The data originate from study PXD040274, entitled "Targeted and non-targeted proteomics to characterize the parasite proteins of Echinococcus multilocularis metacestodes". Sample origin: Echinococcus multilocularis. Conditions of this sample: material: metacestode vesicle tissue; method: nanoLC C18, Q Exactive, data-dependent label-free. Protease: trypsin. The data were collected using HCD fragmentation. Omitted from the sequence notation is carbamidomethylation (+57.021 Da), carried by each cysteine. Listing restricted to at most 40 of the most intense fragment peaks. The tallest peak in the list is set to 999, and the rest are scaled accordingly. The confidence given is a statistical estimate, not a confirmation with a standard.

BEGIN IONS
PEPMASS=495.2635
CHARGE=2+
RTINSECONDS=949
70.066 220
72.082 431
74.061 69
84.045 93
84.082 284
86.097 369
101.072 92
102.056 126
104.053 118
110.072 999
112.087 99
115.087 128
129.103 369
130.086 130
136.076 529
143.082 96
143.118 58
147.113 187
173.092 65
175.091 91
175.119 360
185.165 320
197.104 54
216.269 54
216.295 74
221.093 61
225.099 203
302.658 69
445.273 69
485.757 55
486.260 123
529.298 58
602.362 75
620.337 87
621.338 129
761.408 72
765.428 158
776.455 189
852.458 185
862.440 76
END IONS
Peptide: HSYVTAGVR
Conf.: 99%
Mods: none
Elemental formula: C43H68N14O13
Precursor mass error: +3.5 ppm
Share of listed intensity explained: 48%
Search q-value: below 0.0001
Protein: Solute carrier family 25 2 (EmuJ_000446900, A0A068XXS9)
Neutral mass: 988.512 Da
Ion assignments: 72.082: imm(V), 74.061: imm(T), 110.072: imm(H), 112.087: imm(R-NH3), 136.076: imm(Y), 173.092: internal TA, 175.119: y(1), 197.104: a(2), 225.099: b(2), 486.260: prec-H2O(2+), 602.362: y(6), 765.428: y(7), 852.458: y(8)